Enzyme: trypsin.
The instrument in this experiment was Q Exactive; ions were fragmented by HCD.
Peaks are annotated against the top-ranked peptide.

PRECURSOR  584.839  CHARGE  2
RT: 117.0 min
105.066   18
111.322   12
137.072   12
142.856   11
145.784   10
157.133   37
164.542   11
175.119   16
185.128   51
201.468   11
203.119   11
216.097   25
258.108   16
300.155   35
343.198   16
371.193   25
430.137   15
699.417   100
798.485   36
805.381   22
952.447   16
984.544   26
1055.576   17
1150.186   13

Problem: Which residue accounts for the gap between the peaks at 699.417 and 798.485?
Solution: Taking the difference yields 99.068, in agreement with valine (V), residue mass 99.068.

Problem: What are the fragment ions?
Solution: 157.133: a2; 175.119: y1; 185.128: b2; 258.108: int ADA; 300.155: b3; 343.198: a4; 371.193: b4; 699.417: y7; 798.485: y8; 984.544: y10; 1055.576: y11

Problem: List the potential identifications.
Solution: LADAVGVTLGPR
Conf.: 0.99

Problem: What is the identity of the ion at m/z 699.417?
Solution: m/z 699.417 corresponds to y7, i.e. the last 7 residues (GVTLGPR), charge 1+.

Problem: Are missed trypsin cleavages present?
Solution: Missed sites: 0.

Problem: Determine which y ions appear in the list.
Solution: y1, y7, y8, y10 and y11.